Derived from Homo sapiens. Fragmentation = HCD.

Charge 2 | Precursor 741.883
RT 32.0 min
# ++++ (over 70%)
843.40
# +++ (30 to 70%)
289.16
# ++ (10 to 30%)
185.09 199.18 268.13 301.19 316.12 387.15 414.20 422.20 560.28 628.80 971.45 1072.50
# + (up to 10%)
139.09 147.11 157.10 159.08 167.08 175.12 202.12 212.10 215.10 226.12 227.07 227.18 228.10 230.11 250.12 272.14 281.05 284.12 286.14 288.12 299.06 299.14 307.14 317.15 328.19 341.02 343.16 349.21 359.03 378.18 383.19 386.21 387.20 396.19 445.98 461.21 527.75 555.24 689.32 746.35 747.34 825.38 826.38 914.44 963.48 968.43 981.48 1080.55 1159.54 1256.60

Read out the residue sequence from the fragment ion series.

Taking the precursor at m/z 741.883 with its charge of 2+, we get a neutral mass of 1481.751 Da.

The y-ion series, read from the C-terminus, with a start of 19.018 (water plus a proton):
y1 175.12: +156.10 = R
y2 289.16: +114.04 = N
y4 461.21: +172.05 = a gap (could be D + G, in either order)
y5 560.28: +99.07 = V
y6 689.32: +129.04 = E
y7 746.35: +57.03 = G
y8 843.40: +97.05 = P
y9 914.44: +71.04 = A
y10 971.45: +57.01 = G
y11 1072.50: +101.05 = T
y12 1159.54: +87.04 = S
y13 1256.60: +97.06 = P
From the last y ion to the whole peptide (MH+): 226.16 = maybe L/I + L/I

Sequence with mass gaps: [226.16]PSTGAPGEV[172.05]NR.

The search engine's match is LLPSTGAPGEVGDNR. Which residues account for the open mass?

226.16: LL, 226.168 by calculation
172.05: GD, 172.048 by calculation
Calculated mass 1481.747 Da; observed 1481.751 Da.

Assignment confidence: confident, 99%
Annotated peaks: y1 175.12, y2 289.16, y4 461.21, y5 560.28, y6 689.32, y7 746.35, y8 843.40, y8++ 422.20, y9 914.44, y10 971.45, y11 1072.50, y12 1159.54, y13 1256.60, y13++ 628.80, b2 227.18, y2-NH3 272.14, y8-H2O 825.38, y8-NH3 826.38, y11-H2O++ 527.75, a2 199.18, int(VG) 157.10, int(TG) 159.08, int(PS-H2O) 167.08, int(PS) 185.09, int(TGA-H2O) 212.10, int(GAP) 226.12, int(TGA) 230.11, int(PST-H2O) 268.13, int(PGE) 284.12, int(PST) 286.14, int(STGA) 317.15, int(PSTG) 343.16, int(PGEV) 383.19, int(PSTGA) 414.20, int(PGEVGD) 555.24